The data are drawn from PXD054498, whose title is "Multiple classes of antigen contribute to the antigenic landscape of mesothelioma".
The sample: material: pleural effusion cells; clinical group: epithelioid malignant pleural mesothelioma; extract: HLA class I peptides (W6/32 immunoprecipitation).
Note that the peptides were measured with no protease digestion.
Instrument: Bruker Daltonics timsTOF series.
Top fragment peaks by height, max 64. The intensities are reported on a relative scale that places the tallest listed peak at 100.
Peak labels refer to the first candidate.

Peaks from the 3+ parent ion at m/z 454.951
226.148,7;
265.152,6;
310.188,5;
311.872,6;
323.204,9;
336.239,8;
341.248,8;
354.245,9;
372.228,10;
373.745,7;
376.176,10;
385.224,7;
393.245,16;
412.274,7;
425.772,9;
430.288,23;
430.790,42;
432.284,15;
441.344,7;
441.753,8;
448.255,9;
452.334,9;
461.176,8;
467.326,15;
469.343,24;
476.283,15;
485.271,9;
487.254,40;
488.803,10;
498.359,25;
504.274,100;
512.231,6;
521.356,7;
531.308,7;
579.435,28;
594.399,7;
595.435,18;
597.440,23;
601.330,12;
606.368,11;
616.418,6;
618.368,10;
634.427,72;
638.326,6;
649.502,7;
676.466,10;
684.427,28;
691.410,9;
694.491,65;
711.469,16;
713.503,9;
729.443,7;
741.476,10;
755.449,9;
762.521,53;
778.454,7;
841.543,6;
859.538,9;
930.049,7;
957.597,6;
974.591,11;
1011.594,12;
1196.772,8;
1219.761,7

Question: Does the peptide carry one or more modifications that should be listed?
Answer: Negative.

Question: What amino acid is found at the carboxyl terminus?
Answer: Phenylalanine, symbol F.

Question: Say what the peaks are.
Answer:
* 265.152 = y2
* 393.245 = y3
* 634.427 = y5
* 762.521 = y6
* 430.288 = y7 2+
* 974.591 = y8
* 504.274 = b4
* 601.330 = b5
* 372.228 = b3-NH3
* 487.254 = b4-NH3
* 476.283 = a4
* 341.248 = int. IKV
* 354.245 = int. PKK
* 467.326 = int. PKKI
* 469.343 = int. KIKV
* 694.491 = int. PKKIKV

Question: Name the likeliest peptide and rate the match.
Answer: KFIDPKKIKVF
Conf.: 0.99

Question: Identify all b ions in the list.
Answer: b4 and b5.

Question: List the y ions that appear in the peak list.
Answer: y2, y3, y5, y6, y7 and y8.